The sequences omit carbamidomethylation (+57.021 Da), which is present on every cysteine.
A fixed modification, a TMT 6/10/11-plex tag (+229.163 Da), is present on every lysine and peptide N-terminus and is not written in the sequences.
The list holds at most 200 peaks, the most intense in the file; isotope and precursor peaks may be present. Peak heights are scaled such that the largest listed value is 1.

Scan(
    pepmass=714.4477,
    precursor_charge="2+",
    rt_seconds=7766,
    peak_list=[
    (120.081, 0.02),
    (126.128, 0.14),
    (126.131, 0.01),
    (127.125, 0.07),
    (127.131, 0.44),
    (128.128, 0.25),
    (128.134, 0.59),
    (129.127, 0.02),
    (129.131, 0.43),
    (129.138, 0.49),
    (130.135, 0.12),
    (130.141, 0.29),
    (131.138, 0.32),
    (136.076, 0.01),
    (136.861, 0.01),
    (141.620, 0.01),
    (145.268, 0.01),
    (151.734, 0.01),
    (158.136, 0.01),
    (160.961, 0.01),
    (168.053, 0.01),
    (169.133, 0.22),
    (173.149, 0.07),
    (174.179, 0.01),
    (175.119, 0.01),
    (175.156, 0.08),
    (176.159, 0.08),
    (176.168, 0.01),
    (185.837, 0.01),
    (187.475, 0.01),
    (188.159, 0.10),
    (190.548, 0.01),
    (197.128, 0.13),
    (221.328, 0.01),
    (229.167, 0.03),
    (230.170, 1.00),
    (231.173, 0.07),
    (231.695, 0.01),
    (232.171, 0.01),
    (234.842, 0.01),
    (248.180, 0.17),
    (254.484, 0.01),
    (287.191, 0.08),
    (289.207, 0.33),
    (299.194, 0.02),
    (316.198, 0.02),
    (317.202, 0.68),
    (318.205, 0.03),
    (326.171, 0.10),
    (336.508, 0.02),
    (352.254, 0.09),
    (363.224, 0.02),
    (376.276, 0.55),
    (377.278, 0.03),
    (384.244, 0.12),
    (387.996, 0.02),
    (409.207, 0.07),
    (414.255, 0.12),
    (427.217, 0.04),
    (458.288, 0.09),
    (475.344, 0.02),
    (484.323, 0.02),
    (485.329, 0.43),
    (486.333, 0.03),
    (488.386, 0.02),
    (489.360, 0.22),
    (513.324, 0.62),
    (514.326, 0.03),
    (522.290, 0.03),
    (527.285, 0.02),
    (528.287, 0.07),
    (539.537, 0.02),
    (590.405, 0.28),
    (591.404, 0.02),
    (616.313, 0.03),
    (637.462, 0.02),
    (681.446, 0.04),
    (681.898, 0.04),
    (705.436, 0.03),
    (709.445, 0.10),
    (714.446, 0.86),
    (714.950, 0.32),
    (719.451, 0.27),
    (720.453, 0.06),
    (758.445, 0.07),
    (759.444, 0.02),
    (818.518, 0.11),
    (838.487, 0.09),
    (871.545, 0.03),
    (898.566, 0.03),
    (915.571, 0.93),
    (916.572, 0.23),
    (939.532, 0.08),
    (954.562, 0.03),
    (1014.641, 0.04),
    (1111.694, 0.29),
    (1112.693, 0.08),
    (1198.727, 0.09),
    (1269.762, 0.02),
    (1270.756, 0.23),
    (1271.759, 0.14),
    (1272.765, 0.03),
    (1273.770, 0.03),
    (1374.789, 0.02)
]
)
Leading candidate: SPVPVETLK
Posterior probability: 99%
Competing matches: none close
Modified residues: only the fixed ones
Calculated monoisotopic mass: 1426.8801 Da
Precursor error: +0.5 ppm
Explained intensity: 84%
Backbone bonds with an ion: 8 of 8
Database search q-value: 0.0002
Source protein: Leucine-rich repeat flightless-interacting protein 1 (LRRFIP1, Q32MZ4)
Location: 581-589
Organism: Homo sapiens
Interpreted peaks:
* 126.13 = reporter
* 126.13 = reporter
* 127.13 = reporter
* 127.13 = reporter
* 128.13 = reporter
* 128.13 = reporter
* 129.13 = reporter
* 129.13 = reporter
* 129.14 = reporter
* 130.14 = reporter
* 130.14 = reporter
* 131.14 = reporter
* 169.13 = internal PV-CO
* 197.13 = internal PV
* 230.17 = intact tag
* 231.17 = intact tag M+1
* 289.21 = a1
* 317.20 = b1
* 318.21 = b1 M+1
* 326.17 = internal PVE
* 376.28 = y1
* 377.28 = y1 M+1
* 414.26 = b2
* 427.22 = internal PVET
* 458.29 = y6++
* 485.33 = a3
* 486.33 = a3 M+1
* 489.36 = y2
* 513.32 = b3
* 514.33 = b3 M+1
* 522.29 = internal PVPVE
* 590.41 = y3
* 591.40 = y3 M+1
* 681.45 = a5
* 705.44 = parent-H2O++
* 709.45 = b5
* 714.45 = parent++
* 714.95 = parent++ M+1
* 719.45 = y4
* 720.45 = y4 M+1
* 818.52 = y5
* 838.49 = b6
* 915.57 = y6
* 916.57 = y6 M+1
* 939.53 = b7
* 1014.64 = y7
* 1111.69 = y8
* 1112.69 = y8 M+1

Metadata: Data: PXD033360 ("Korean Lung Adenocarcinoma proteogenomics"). Sample from Homo sapiens. Digest: trypsin. How were the spectra acquired? On Q Exactive, using HCD.